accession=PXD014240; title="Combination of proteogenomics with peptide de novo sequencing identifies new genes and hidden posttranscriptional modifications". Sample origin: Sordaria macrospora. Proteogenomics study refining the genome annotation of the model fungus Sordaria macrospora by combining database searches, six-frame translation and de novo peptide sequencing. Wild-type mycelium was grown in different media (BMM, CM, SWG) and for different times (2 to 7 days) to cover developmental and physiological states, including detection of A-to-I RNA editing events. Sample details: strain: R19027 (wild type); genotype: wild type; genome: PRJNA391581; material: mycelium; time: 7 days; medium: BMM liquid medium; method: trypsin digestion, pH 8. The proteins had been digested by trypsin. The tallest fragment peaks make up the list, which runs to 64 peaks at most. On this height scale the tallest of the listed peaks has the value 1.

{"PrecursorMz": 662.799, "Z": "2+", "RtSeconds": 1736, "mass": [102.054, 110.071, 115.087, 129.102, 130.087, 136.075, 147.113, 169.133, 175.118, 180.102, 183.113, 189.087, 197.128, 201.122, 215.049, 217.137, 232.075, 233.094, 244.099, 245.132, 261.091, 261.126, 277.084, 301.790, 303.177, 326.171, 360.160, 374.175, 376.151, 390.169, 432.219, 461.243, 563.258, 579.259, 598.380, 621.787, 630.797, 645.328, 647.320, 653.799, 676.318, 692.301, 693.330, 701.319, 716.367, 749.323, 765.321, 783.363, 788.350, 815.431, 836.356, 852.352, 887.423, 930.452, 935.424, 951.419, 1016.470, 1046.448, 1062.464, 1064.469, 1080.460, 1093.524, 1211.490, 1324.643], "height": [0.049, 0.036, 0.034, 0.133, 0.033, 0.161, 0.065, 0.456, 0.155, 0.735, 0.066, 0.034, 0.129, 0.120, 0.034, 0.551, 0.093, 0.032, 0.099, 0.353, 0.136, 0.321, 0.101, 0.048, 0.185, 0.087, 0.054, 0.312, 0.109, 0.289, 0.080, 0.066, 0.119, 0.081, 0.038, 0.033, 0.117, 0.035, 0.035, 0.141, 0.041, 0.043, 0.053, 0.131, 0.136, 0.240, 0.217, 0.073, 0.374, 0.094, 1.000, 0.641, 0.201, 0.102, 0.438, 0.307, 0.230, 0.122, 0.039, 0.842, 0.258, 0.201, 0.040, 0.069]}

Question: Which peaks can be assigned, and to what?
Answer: 175.118 y1, 303.177 y3, 432.219 y4, 563.258 y5, 692.301 y6, 749.323 y7, 836.356 y8, 935.424 y9, 1064.469 y10, 1211.490 y11, 261.126 b2, 390.169 b3, 1046.448 y10-H2O, 197.128 b2-CH4SO, 326.171 b3-CH4SO, 630.797 precursor-CH4SO²⁺, 376.151 int. M(ox)EV, 102.054 E immonium

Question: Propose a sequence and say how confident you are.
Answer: LM(ox)EVSGEMEGAR, very strong, 99%
Likely also present: AC(cam)YDVALNNER, 2+, precursor 662.80. Ions: 232.075 b2, 645.328 y5, 716.367 y6, 815.431 y7, 1093.524 y9